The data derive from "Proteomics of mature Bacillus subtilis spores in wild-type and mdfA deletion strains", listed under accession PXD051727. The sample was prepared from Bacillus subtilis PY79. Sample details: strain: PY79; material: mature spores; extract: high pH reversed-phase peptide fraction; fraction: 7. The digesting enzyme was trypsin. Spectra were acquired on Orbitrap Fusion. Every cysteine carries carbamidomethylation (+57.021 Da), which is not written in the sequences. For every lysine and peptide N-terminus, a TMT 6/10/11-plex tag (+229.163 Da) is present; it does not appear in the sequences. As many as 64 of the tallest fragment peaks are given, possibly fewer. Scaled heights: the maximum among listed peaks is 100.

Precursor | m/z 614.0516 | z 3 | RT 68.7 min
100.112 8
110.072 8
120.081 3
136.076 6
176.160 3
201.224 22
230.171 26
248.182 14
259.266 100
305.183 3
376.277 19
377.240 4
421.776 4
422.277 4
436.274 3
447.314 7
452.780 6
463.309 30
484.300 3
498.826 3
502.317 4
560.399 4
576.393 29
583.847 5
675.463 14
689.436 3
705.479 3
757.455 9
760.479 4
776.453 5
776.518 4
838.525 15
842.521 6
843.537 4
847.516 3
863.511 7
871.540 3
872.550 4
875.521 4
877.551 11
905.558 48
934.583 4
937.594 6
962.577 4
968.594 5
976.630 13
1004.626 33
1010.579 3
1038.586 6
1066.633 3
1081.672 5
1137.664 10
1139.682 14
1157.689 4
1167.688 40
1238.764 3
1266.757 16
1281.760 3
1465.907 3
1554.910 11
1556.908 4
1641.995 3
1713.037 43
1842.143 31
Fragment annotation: cleaved tag at 230.171, y1 at 376.277, y2 at 447.314, b7^2+ at 484.300, y3 at 560.399, y4 at 689.436, b5 at 757.455, y5 at 760.479
Match: RVSANLPLAELAK
Estimated probability: 90%
Chemical formula: C77[13C]8H148N20[15N]2O22 | Calculated mass: 1839.1348 Da | Error: -1.0 ppm | Share of listed intensity explained: 10% | Backbone bonds with an ion: 7 of 12 | Protein: Uncharacterized oxidoreductase YfjR (yfjR, O34969) | Organism: Bacillus subtilis | Neutral mass: 1839.133 Da